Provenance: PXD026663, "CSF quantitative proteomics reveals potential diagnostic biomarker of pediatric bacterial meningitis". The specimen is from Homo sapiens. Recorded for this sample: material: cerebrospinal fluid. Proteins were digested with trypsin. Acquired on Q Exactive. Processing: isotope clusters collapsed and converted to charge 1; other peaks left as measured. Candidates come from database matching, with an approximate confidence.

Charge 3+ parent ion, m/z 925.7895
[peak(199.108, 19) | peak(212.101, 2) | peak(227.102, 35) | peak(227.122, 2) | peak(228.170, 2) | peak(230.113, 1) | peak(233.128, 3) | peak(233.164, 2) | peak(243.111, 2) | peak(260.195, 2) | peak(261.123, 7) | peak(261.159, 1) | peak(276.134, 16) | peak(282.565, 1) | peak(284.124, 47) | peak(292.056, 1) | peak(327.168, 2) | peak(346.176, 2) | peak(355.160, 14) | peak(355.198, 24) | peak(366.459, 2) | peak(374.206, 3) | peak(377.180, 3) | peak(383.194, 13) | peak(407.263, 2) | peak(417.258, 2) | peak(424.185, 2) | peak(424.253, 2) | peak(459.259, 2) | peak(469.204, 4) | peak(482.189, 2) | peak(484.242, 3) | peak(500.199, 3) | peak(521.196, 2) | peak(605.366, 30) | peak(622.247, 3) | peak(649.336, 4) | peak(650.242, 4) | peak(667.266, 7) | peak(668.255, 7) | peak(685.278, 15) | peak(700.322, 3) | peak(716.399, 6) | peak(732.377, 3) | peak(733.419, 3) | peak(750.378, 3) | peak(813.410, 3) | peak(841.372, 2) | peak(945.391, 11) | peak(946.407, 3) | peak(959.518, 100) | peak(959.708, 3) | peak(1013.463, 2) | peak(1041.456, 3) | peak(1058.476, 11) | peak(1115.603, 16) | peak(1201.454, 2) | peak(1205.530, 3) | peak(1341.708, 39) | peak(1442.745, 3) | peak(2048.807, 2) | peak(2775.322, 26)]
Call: [+57.0215]-GAGPESEPYIFQTPEGVPEQPTFLK
Estimated confidence: uncertain, 55%
Runners-up: GAGPE[+57.0215]SEPYIFQTPEGVPEQPTFLK (outside chance, 5%); something unlisted (uncertain, 40%)
Labelled peaks, taking the likeliest candidate: int(TP) (199.108); int(QT-H2O) (212.101); int(PE) (227.102); int(QT) (230.113); int(PY-CO) (233.128); int(IF-CO) (233.164); b3 (243.111); y2 (260.195); int(PY) (261.123); int(IF) (261.159); int(FQ) (276.134); int(GPE) (284.124); int(QTP) (327.168); int(PTF) (346.176); int(PEQ) (355.160); int(PYI) (374.206); int(FQT) (377.180); int(PEGV) (383.194); y3 (407.263); int(PTFL) (459.259); b5 (469.204); y5 (605.366); int(PYIFQ) (649.336); b7-H2O (667.266); b7 (685.278); y6-NH3 (716.399); y6 (733.419); int(PYIFQT) (750.378); b9 (945.391); y8 (959.518); b10 (1058.476); y10 (1115.603); b11 (1205.530); y12 (1341.708); y13 (1442.745)